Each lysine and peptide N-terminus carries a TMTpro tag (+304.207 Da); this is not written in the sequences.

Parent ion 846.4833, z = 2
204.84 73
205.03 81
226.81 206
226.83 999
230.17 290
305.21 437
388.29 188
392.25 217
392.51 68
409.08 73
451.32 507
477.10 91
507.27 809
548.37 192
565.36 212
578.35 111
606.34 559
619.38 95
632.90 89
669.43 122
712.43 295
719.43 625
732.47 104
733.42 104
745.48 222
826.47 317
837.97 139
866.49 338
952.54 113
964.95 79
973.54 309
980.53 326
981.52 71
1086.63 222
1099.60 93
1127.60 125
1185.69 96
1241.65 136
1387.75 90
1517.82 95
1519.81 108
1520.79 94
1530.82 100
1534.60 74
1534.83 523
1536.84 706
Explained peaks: 451.32 y1, 565.36 y2, 712.43 y3, 826.47 y4, 973.54 y5, 1086.63 y6, 1185.69 y7, 392.25 b1, 507.27 b2, 606.34 b3, 719.43 b4, 866.49 b5, 980.53 b6, 1127.60 b7, 1241.65 b8, 578.35 a3, 952.54 a6, 1099.60 a7, 837.97 prec-NH3++, 305.21 tag ion
Sequences that fit:
#1 SDVLFNFNK (confident, 99%)
Molecular formula: C66[13C]14H124N14[15N]4O21
Calculated mass: 1690.9540 Da
Precursor error: -1.1 ppm
Share of listed intensity explained: 55%

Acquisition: Proteins were subjected to digestion with trypsin. The instrument used was Orbitrap Fusion Lumos.